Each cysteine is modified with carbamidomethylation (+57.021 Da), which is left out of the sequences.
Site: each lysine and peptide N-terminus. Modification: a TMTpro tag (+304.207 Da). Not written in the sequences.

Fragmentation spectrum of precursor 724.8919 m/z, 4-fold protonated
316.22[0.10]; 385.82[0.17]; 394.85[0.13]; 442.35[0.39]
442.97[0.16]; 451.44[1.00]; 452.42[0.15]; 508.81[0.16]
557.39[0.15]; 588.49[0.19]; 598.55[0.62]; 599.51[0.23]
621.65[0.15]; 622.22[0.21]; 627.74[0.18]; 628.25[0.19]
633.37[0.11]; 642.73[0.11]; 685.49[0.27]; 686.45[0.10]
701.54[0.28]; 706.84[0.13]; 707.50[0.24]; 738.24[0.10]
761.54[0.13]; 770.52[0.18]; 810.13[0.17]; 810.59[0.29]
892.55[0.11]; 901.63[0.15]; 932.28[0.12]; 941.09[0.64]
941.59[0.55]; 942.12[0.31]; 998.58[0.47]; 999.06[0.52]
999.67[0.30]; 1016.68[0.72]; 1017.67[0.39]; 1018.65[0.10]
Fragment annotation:
m/z 451.44: y1
m/z 598.55: y2
m/z 685.49: y3
m/z 999.67: y6
m/z 892.55: y14^2
m/z 941.09: y15^2
m/z 998.58: y16^2
m/z 588.49: b3
m/z 701.54: b4
m/z 901.63: b6
m/z 1016.68: b7
m/z 770.52: b5-18
m/z 452.42: y1 isotope
m/z 599.51: y2 isotope
m/z 686.45: y3 isotope
m/z 1017.67: b7 isotope
First choice: SPVISIDPPSSTVQQGQDASFK (prob. 0.90)
Calculated mass: 2895.5475 Da; Mass error: -3.1 ppm; Explained intensity: 54%; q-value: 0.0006; Species: Homo sapiens; Precursor neutral mass: 2895.538 Da

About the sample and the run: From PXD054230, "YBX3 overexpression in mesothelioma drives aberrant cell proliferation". The material is from Homo sapiens. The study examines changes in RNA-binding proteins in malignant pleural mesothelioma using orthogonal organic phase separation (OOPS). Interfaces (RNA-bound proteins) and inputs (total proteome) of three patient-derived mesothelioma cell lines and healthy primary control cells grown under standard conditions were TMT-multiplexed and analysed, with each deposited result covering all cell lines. Digest: trypsin. Fragmentation by CID; spectra measured on Orbitrap Fusion Lumos. Fragment tolerance: 0.5 m/z.